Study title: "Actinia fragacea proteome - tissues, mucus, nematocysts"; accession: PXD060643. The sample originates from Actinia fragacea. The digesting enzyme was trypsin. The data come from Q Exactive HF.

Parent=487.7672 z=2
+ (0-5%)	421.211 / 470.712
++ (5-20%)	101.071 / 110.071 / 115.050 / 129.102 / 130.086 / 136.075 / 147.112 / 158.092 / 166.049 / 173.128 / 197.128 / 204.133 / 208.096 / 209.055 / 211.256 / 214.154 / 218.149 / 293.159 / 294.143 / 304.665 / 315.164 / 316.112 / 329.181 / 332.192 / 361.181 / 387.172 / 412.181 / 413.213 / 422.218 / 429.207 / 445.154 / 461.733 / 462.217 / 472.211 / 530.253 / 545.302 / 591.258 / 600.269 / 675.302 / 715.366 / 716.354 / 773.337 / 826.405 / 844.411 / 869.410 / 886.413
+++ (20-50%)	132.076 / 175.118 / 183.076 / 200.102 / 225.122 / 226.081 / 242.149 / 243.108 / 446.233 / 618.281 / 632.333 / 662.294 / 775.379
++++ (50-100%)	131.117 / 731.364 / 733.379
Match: LQTSVNQGK, near certain
PTMs: none | Intensity explained: 37% | Bonds covered: 7 of 8 | Observed mass: 973.520 Da | Specificity: one end was not made by the enzyme | Order not fixed by the main ion series: L1-Q2
Fragment assignments: immonium Q (101.07); y1-H2O (129.10); y1-NH3 (130.09); y1 (147.11); y2 (204.13); a2 (214.15); b2-NH3 (225.12); b2 (242.15); y3-NH3 (315.16); y3 (332.19); y8-H2O^2 (422.22); y4-NH3 (429.21); y4 (446.23); y5 (545.30); y6 (632.33); y7-H2O (715.37); y7-NH3 (716.35); y7 (733.38); y8-NH3 (844.41)